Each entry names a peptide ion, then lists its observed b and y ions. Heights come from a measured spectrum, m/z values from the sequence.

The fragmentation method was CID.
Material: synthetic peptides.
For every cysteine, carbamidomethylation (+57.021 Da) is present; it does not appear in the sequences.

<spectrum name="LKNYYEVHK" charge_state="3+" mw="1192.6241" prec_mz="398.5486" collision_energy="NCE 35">
<mz_array>147.113 178.618 192.124 242.186 256.645 260.150 284.172 338.177 341.682 356.229 383.240 406.203 419.708 455.737 476.730 512.283 519.293 524.267 540.777 675.346 682.356 811.398 838.409</mz_array>
<intensity_array>3 1 5 3 2 1 4 8 4 7 26 1 27 2 3 14 9 11 100 4 4 3 5</intensity_array>
<annotation>"y1" "b3^2" "y3^2" "b2" "y4^2" "b4^2" "y2" "y5^2" "b5^2" "b3" "y3" "b6^2" "y6^2" "b7^2" "y7^2" "y4" "b4" "b8^2" "y8^2" "y5" "b5" "b6" "y6"</annotation>
</spectrum>

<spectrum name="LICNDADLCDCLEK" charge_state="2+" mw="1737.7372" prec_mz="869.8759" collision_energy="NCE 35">
<mz_array>276.155 387.206 389.239 501.249 549.270 616.276 664.297 687.313 756.792 802.340 813.334 824.328 915.424 937.412 1052.439 1075.455 1123.476 1190.482 1238.503 1350.512 1352.546 1463.596 1512.576 1592.639</mz_array>
<intensity_array>1 5 2 2 9 8 16 6 100 12 7 34 8 23 28 5 21 5 11 2 16 3 8 5</intensity_array>
<annotation>"y2" "b3" "y3" "b4" "y4" "b5" "y5" "b6" "y12^2" "b7" "y13^2" "y6" "b8" "y7" "y8" "b9" "y9" "b10" "y10" "b11" "y11" "b12" "y12" "b13"</annotation>
</spectrum>

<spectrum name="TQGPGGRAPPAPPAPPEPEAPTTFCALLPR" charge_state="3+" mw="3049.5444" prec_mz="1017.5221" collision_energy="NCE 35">
<mz_array>544.286 592.812 628.331 654.332 676.857 725.369 729.408 736.882 789.905 822.422 876.476 898.456 902.952 938.471 977.524 982.501 990.512 1031.027 1087.564 1088.045 1115.072 1161.579 1163.599 1175.624 1199.117 1246.661 1255.654 1277.113 1277.168 1305.678 1334.189 1382.716 1390.197 1411.226 1472.757 1578.802 1698.852 1795.905</mz_array>
<intensity_array>1 1 6 4 4 4 1 6 8 1 2 100 3 10 1 1 27 37 1 2 1 1 10 9 6 2 36 1 2 2 3 2 4 2 8 3 3 3</intensity_array>
<annotation>"b12^2" "b13^2" "b14^2" "b7" "b15^2" "b8" "y6" "y13^2" "b17^2" "b9" "y7" "y16^2" "b19^2" "b20^2" "y8" "y18^2" "b11" "y19^2" "b12" "b23^2" "y21^2" "b24^2" "y22^2" "y10" "y23^2" "y11" "b14" "b26^2" "y24^2" "y25^2" "y26^2" "y27^2" "b28^2" "y28^2" "y13" "b17" "y15" "y16"</annotation>
</spectrum>

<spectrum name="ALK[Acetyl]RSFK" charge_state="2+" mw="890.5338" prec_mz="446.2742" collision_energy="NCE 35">
<mz_array>147.113 185.128 294.181 299.687 354.214 355.234 381.213 410.756 511.335 537.314 598.367 707.420 745.436</mz_array>
<intensity_array>15 10 10 4 34 12 8 47 13 26 20 61 100</intensity_array>
<annotation>"y1" "b2" "y2" "b5^2" "y5^2" "b3" "y3" "y6^2" "b4" "y4" "b5" "y5" "b6"</annotation>
</spectrum>

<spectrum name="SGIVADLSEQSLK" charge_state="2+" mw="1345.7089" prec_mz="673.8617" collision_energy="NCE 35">
<mz_array>258.145 260.197 347.229 357.213 428.250 475.287 543.277 545.293 601.835 604.330 630.346 656.361 691.362 743.393 804.446 872.436 919.473 990.510 1000.495 1087.527 1089.579 1200.611</mz_array>
<intensity_array>21 4 18 19 22 14 17 22 7 29 2 31 69 18 27 9 73 100 24 8 45 13</intensity_array>
<annotation>"b3" "y2" "y3" "b4" "b5" "y4" "b6" "y10^2" "y11^2" "y5" "y12^2" "b7" "y6" "b8" "y7" "b9" "y8" "y9" "b10" "b11" "y10" "b12"</annotation>
</spectrum>

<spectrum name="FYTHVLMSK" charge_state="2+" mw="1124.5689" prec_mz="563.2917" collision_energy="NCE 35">
<mz_array>234.145 239.638 311.139 357.702 365.185 408.226 412.187 446.723 478.269 489.758 549.246 577.338 648.314 714.397 761.398 815.444 892.439 978.508 979.471</mz_array>
<intensity_array>11 1 21 1 15 42 10 3 24 22 8 21 14 35 17 100 18 6 15</intensity_array>
<annotation>"y2" "y4^2" "b2" "y6^2" "y3" "y7^2" "b3" "b7^2" "y4" "y8^2" "b4" "y5" "b5" "y6" "b6" "y7" "b7" "y8" "b8"</annotation>
</spectrum>

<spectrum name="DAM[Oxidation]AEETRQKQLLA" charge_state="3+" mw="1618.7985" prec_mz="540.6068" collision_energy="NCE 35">
<mz_array>187.071 203.139 316.223 334.107 405.144 428.772 460.693 479.296 524.722 543.817 572.377 588.769 608.338 643.857 652.799 663.229 700.435 709.341 717.375 752.893 764.277 765.883 920.378 1048.436</mz_array>
<intensity_array>5 2 8 14 5 2 4 84 1 4 3 5 26 100 4 4 19 55 81 2 2 44 2 2</intensity_array>
<annotation>"b2" "y2" "y3" "b3" "b4" "y7^2" "b8^2" "y8^2" "b9^2" "y9^2" "y5" "b10^2" "y10^2" "y11^2" "b11^2" "b6" "y6" "b12^2" "y12^2" "y13^2" "b7" "b13^2" "b8" "b9"</annotation>
</spectrum>

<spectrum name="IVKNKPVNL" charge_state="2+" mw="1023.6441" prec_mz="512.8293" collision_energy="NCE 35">
<mz_array>213.160 228.152 246.145 341.255 390.261 406.753 442.266 447.282 455.298 456.287 570.361 583.393 684.404 779.514 812.499 911.567</mz_array>
<intensity_array>11 2 5 3 5 100 20 15 56 58 7 9 39 12 48 2</intensity_array>
<annotation>"b2" "b4^2" "y2" "b3" "b7^2" "y7^2" "y4" "b8^2" "b4" "y8^2" "y5" "b5" "y6" "b7" "y7" "y8"</annotation>
</spectrum>

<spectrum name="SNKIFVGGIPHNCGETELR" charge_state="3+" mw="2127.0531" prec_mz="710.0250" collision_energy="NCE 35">
<mz_array>288.203 330.177 345.203 373.713 443.261 458.766 489.719 518.293 558.249 575.822 590.330 606.775 632.844 647.336 663.317 689.398 691.828 704.357 720.338 741.370 746.420 769.873 803.441 805.891 843.407 856.415 864.388 899.949 916.525 920.936 963.996 977.478 978.431 1013.578 1115.490 1212.543</mz_array>
<intensity_array>6 12 1 1 22 2 1 4 4 3 15 61 5 4 4 26 39 2 30 1 4 27 5 4 51 2 6 100 14 3 4 5 8 1 1 12</intensity_array>
<annotation>"y2" "b3" "b6^2" "b7^2" "b4" "b9^2" "y8^2" "y4" "y9^2" "b11^2" "b5" "y10^2" "b12^2" "y5" "y11^2" "b6" "y12^2" "y6" "y13^2" "b14^2" "b7" "y14^2" "b8" "b15^2" "y15^2" "b16^2" "y7" "y16^2" "b9" "b17^2" "y17^2" "b18^2" "y8" "b10" "y9" "y10"</annotation>
</spectrum>

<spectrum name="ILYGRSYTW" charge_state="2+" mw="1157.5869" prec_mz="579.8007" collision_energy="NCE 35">
<mz_array>205.097 227.175 306.145 345.700 390.239 466.717 469.208 477.756 523.259 556.240 603.361 690.393 712.341 769.363 853.457 932.426 954.504 1045.510</mz_array>
<intensity_array>12 24 14 4 4 37 3 4 8 7 4 2 2 19 20 100 36 4</intensity_array>
<annotation>"y1" "b2" "y2" "b6^2" "b3" "y7^2" "y3" "b8^2" "y8^2" "y4" "b5" "b6" "y5" "y6" "b7" "y7" "b8" "y8"</annotation>
</spectrum>